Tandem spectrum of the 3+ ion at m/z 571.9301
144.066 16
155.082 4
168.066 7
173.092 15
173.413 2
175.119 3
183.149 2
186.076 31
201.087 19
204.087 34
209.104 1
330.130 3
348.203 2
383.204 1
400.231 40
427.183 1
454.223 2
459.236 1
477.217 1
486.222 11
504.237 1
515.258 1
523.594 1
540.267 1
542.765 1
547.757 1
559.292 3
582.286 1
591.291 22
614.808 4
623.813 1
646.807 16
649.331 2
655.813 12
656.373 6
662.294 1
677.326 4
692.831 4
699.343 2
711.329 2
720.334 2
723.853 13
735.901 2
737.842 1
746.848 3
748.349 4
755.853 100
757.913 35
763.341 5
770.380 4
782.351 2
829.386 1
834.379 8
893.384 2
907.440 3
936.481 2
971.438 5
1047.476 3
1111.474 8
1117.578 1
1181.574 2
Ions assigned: nothing assigned
Sequences that fit: not identified
Precursor neutral mass: 1712.768 Da

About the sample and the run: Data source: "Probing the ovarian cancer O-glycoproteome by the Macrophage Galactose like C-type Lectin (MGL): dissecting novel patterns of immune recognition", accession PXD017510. The origin of the sample is Homo sapiens. Digest: trypsin. These are HCD spectra acquired on Orbitrap Fusion.